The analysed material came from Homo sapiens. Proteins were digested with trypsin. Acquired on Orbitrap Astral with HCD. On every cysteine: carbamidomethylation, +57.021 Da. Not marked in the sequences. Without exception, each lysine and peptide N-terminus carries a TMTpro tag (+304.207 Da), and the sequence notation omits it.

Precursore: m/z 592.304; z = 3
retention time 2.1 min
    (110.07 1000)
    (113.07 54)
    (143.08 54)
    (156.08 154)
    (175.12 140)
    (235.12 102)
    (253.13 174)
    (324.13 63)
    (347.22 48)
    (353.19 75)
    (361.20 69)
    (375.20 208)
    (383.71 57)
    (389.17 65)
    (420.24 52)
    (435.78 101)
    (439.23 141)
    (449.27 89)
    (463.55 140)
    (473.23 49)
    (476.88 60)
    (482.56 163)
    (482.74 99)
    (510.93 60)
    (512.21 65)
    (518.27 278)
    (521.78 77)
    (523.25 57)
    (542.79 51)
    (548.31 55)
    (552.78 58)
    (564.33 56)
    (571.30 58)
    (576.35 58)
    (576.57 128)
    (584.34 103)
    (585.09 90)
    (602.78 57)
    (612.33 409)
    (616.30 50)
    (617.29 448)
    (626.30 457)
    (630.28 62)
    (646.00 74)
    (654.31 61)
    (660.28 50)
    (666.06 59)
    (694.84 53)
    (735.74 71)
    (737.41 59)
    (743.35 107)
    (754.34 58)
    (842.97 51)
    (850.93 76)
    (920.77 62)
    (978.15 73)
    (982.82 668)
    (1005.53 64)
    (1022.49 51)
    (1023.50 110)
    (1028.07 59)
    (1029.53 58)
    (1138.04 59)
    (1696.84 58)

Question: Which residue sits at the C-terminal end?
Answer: V, valine.

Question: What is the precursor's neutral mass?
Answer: 1773.890 Da, found by subtracting 1.00728 from the m/z and multiplying the difference by 3.

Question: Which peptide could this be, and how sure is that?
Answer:
1. SGYHQSASEHGLVV	0.98

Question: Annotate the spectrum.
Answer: imm. H at 110.07 | int. EHG at 324.13 | b4 2+ at 375.20 | b5 2+ at 439.23 | b2 at 449.27 | b6 2+ at 482.74 | b7 2+ at 518.27 | b8-H2O 2+ at 552.78 | a3 at 584.34 | b3 at 612.33 | b9-H2O 2+ at 617.29 | b9 2+ at 626.30 | b10 2+ at 694.84

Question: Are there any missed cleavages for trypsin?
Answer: Count: 0.